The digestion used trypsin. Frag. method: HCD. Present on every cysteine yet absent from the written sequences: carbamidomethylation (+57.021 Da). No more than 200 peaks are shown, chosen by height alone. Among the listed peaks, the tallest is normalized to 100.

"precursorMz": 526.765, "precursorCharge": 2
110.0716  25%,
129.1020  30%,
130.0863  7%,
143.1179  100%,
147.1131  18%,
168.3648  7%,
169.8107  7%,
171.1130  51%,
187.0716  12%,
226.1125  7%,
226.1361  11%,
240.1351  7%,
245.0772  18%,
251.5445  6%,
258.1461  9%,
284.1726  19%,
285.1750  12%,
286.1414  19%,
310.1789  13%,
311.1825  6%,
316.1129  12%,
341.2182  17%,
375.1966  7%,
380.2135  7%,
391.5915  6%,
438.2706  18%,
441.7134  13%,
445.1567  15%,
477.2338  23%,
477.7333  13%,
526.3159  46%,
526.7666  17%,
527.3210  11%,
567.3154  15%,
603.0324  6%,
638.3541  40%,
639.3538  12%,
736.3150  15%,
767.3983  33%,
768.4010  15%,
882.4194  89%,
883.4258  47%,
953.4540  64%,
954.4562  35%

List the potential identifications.
VADEAEKYK
Match confidence: 0.99
Next best: none in contention

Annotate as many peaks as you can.
147.1131 [y(1)], 310.1789 [y(2)], 438.2706 [y(3)], 567.3154 [y(4)], 638.3541 [y(5)], 767.3983 [y(6)], 882.4194 [y(7)], 441.7134 [y(7) 2+], 953.4540 [y(8)], 477.2338 [y(8) 2+], 171.1130 [b(2)], 286.1414 [b(3)], 129.1020 [y(1)-H2O], 130.0863 [y(1)-NH3], 375.1966 [y(6)-H2O 2+], 143.1179 [a(2)], 258.1461 [a(3)], 526.7666 [prec 2+], 187.0716 [int. AD], 245.0772 [int. DE], 316.1129 [int. ADE], 445.1567 [int. DEAE], 311.1825 [y(2) M+1], 477.7333 [y(8) 2+ M+1], 639.3538 [y(5) M+1], 768.4010 [y(6) M+1], 883.4258 [y(7) M+1], 954.4562 [y(8) M+1]

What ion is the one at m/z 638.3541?
The annotation at m/z 638.3541 is y(5), which stands for the last 5 residues (AEKYK), charge 1+.

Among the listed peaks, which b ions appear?
b2 and b3.

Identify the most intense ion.
You are looking at a(2) at m/z 143.1179, which corresponds to the first 2 residues (VA), charge 1+, minus CO.

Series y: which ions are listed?
y1, y2, y3, y4, y5, y6, y7 and y8.